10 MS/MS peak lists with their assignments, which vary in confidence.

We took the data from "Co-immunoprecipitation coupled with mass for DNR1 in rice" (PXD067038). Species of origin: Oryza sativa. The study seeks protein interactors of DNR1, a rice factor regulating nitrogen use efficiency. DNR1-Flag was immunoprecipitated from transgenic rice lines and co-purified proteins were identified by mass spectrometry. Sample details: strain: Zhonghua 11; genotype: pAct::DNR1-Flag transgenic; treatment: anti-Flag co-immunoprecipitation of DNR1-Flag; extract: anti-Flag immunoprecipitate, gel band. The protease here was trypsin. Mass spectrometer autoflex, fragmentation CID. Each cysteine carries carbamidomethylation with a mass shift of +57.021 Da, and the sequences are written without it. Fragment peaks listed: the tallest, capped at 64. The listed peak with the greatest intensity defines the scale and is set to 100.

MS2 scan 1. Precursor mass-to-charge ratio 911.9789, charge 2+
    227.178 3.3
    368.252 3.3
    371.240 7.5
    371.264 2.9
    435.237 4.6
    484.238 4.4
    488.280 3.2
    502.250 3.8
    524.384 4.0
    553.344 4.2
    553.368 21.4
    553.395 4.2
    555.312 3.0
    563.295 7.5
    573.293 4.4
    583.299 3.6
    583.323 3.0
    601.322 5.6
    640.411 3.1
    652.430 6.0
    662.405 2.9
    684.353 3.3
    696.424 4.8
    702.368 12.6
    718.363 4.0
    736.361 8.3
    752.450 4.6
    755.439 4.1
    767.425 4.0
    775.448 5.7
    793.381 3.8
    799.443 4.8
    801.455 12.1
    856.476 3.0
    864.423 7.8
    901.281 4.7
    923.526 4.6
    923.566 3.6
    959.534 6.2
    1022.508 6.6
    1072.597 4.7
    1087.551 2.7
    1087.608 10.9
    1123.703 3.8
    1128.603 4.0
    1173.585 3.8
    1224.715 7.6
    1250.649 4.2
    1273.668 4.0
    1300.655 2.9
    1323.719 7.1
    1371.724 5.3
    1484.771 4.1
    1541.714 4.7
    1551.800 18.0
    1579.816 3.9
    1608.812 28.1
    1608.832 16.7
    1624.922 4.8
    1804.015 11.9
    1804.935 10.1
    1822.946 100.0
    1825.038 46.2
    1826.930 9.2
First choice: TIGPFGYGAGTPFSVPVR
Confidence in the match: 90%
Alternatives: n/a
Identified fragments: {"371.240": "y3+", "573.293": "b6+", "718.363": "b7-H2O+", "736.361": "b7+", "793.381": "b8+", "801.455": "y7+", "864.423": "b9+", "959.534": "y9+", "1022.508": "b11+", "1087.608": "y11+", "1250.649": "y12+", "1551.800": "y15+", "1608.812": "y16+", "1822.946": "p+"}

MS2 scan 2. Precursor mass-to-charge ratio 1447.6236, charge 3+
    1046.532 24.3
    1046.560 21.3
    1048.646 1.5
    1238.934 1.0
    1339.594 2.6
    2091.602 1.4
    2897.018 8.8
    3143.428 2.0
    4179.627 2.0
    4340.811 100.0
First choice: unassigned

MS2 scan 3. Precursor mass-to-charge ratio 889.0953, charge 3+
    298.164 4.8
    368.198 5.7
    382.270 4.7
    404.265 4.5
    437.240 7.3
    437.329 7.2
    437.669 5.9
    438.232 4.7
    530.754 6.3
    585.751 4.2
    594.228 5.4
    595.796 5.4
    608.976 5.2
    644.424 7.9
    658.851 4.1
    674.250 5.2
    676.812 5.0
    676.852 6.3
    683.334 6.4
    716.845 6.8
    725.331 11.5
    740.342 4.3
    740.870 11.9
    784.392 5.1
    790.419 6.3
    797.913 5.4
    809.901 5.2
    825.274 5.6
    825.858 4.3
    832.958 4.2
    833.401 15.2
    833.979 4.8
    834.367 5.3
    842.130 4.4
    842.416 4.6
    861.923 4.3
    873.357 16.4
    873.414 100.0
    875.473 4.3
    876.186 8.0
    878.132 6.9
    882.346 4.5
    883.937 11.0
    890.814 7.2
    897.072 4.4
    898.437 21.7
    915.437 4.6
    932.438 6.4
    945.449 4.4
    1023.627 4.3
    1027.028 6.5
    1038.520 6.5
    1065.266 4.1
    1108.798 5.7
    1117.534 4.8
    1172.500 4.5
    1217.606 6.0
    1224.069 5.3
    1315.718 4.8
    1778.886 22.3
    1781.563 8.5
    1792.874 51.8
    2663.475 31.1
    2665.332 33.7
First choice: not identified

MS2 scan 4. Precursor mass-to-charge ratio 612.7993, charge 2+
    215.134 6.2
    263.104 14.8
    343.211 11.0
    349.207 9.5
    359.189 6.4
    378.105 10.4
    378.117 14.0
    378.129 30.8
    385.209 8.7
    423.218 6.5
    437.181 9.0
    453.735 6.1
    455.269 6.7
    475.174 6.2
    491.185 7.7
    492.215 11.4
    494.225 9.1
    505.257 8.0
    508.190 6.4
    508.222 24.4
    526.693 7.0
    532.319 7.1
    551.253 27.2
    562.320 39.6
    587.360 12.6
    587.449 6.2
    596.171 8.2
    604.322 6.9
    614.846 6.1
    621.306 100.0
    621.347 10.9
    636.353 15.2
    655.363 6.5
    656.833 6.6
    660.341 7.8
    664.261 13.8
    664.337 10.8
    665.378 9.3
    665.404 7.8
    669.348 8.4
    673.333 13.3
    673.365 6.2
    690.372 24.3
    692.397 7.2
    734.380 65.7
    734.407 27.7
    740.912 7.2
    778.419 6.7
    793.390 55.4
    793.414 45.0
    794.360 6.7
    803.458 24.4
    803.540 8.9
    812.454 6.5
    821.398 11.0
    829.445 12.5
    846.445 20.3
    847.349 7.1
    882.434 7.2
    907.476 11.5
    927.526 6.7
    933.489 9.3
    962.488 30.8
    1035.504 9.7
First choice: DFDLILAM(ox)DR
Confidence in the match: 90%
Alternatives: n/a
Identified fragments: {"263.104": "b2+", "359.189": "y6-NH3++", "378.129": "b3+", "437.181": "y3+", "491.185": "y4-NH3+", "508.222": "y4+", "621.306": "y5+", "734.380": "y6+", "829.445": "y7-H2O+", "962.488": "y8+"}

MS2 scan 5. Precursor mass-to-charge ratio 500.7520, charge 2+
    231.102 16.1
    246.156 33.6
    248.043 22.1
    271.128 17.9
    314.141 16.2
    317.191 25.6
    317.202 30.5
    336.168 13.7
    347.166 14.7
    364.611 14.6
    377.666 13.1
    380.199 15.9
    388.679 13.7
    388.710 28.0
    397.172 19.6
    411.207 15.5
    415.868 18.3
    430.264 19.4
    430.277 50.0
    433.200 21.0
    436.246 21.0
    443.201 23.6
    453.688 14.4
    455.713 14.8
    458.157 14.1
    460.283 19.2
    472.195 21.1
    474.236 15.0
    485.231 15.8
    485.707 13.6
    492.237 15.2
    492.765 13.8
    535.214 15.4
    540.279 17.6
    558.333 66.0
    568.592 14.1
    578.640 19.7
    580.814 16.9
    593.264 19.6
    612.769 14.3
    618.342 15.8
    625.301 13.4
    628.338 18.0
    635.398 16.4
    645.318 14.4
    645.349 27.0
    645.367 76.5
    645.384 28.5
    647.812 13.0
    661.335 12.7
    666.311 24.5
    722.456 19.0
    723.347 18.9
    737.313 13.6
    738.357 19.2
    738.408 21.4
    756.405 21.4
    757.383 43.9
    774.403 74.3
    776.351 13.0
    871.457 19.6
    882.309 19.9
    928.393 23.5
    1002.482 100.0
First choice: EPESQIAAR
Confidence in the match: 98%
Alternatives: n/a
Identified fragments: {"246.156": "y2+", "317.191": "y3+", "430.277": "y4+", "492.237": "p-NH3++", "558.333": "y5+", "628.338": "y6-NH3+", "645.367": "y6+", "666.311": "b6-H2O+", "756.405": "y7-H2O+", "757.383": "y7-NH3+", "774.403": "y7+", "871.457": "y8+"}

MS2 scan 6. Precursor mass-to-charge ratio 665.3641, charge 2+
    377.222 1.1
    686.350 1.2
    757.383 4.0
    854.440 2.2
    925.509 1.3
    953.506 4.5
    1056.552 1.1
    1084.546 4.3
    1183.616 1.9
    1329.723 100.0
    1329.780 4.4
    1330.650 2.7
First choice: RAVETEAPVMVK
Confidence in the match: 90%
Alternatives: n/a
Identified fragments: {"377.222": "y3+", "686.350": "b6+", "757.383": "b7+", "854.440": "b8+", "925.509": "a9+", "953.506": "b9+", "1056.552": "a10+", "1084.546": "b10+", "1183.616": "b11+", "1329.723": "p+"}

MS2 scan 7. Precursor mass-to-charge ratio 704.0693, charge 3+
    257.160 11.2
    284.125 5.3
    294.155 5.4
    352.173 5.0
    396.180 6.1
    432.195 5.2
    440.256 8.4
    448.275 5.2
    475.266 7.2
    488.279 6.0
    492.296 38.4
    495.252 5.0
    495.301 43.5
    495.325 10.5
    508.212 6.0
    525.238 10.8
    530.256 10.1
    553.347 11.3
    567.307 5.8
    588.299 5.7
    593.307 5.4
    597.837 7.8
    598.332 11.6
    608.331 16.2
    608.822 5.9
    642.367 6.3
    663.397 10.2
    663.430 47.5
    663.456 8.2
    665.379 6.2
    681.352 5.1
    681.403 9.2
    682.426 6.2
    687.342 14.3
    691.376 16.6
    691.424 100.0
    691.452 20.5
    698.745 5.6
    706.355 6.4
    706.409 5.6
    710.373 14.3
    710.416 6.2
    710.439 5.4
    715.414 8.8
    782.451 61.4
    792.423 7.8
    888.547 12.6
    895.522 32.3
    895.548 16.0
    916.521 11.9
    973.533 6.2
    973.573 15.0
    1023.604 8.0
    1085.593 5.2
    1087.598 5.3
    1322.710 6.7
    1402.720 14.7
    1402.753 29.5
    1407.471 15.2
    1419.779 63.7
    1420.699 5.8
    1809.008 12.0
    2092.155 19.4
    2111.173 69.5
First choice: AGRPIPVPGAGNQITQLGHVK
Confidence in the match: 99%
Alternatives: n/a
Identified fragments: {"294.155": "int GHV", "440.256": "y4+", "448.275": "y8++", "495.301": "b5+", "525.238": "int PGAGNQ", "553.347": "y5+", "597.837": "y11++", "608.331": "b13++", "663.430": "a7+", "681.403": "y6+", "691.424": "b7+", "782.451": "y7+", "888.547": "a10+", "895.548": "y8+", "916.521": "b10+", "973.533": "b20-H2O++", "973.573": "b11+", "1023.604": "y9+", "1087.598": "b12+", "1322.710": "y13+", "1402.753": "y14-NH3+", "1419.779": "y14+", "1809.008": "y18-NH3+"}

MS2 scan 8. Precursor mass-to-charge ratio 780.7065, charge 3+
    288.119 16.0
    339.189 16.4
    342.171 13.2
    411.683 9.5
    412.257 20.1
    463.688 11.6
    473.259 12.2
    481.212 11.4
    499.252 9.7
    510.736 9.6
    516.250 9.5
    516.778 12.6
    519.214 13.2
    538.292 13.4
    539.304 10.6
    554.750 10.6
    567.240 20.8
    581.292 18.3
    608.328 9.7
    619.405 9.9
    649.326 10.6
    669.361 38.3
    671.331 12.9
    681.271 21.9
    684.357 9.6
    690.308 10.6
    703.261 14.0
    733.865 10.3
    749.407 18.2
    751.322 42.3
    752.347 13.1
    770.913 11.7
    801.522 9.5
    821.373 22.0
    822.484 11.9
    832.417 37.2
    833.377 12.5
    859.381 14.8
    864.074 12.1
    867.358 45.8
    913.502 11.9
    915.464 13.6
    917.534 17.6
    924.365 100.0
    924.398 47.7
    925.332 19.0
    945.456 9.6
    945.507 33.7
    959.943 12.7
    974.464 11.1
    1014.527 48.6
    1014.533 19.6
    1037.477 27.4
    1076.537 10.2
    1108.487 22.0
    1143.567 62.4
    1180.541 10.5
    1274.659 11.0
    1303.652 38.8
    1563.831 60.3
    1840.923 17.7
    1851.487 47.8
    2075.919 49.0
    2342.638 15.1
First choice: VQLAEQYLSEAALGDANSDAM(ox)K
Confidence in the match: 90%
Alternatives: n/a
Identified fragments: {"288.119": "int SEA", "412.257": "b4+", "554.750": "y11++", "567.240": "y5+", "669.361": "b6+", "832.417": "b7+", "867.358": "y8+", "924.365": "y9+", "945.507": "b8+", "1014.527": "b9-H2O+", "1037.477": "y10+", "1108.487": "y11+", "1143.567": "b10-H2O+", "1303.652": "b12+"}

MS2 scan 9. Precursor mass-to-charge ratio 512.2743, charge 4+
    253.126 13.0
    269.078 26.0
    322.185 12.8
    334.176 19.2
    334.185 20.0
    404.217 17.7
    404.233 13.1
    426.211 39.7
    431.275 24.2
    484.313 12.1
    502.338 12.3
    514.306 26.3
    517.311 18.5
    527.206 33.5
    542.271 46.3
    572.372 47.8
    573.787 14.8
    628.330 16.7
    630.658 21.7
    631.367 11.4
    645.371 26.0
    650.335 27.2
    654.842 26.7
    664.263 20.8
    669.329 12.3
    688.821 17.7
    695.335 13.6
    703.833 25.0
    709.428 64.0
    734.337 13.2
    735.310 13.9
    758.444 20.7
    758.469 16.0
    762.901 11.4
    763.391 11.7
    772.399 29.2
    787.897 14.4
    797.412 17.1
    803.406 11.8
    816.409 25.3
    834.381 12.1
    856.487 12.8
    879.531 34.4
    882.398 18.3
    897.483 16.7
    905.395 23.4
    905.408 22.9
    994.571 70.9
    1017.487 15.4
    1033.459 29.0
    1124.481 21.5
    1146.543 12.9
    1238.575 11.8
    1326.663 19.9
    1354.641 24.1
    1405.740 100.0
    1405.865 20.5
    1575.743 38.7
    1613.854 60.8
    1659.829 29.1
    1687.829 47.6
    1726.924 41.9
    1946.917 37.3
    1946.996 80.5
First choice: VGYIAHPNEADGLHAQLLK
Confidence in the match: 99%
Alternatives: n/a
Identified fragments: {"322.185": "int IAH", "334.176": "int GYI", "484.313": "y4-NH3+", "527.206": "int PNEAD", "572.372": "y5+", "630.658": "y17+++", "654.842": "y12++", "669.329": "b13++", "709.428": "y6+", "762.901": "y14-H2O++", "763.391": "y14-NH3++", "879.531": "y8+", "994.571": "y9+", "1405.740": "y13+", "1613.854": "y15+", "1726.924": "y16+", "1946.996": "y18+"}

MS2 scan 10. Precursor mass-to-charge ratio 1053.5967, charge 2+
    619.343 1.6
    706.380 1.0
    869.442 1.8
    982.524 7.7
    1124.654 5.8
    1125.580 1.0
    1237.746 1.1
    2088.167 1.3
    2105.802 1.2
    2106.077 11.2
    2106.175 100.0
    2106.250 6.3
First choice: KFETLSYLPPLTVEDLLK
Confidence in the match: 60%
Alternatives: n/a
Identified fragments: {"619.343": "b5+", "706.380": "b6+", "869.442": "b7+", "982.524": "b8+", "1124.654": "y10+", "1237.746": "y11+", "2106.175": "p+"}